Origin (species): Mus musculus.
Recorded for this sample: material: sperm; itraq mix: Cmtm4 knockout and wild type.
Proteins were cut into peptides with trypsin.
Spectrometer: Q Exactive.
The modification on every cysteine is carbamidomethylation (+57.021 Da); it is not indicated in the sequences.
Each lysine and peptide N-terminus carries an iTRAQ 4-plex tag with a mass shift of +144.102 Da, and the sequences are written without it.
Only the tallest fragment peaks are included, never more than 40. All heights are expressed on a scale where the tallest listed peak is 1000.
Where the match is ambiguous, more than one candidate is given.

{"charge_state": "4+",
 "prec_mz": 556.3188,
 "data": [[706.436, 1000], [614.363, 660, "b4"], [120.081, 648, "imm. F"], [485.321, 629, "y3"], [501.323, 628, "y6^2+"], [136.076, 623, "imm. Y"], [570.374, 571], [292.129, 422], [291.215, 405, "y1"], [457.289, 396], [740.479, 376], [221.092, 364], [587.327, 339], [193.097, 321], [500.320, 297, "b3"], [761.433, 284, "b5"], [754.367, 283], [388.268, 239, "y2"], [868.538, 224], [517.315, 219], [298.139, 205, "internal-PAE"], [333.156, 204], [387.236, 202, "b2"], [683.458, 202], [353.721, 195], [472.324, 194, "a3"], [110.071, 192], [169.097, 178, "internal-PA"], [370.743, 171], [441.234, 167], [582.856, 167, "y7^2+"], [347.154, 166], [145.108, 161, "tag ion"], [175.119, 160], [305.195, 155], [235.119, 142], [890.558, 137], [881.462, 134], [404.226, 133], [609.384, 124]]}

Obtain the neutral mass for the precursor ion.
The calculation (m/z − 1.00728) × 4 returns 2221.246 Da.

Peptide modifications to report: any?
None to report.

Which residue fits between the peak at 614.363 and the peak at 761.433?
The spacing comes out at 147.070. That corresponds to phenylalanine (F), residue mass 147.068.

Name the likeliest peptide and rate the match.
1. IEINFPAEYPFKPPK: very strong, 99%

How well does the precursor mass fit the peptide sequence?
m/z calculated: 556.3201. Resulting error: -2.3 ppm.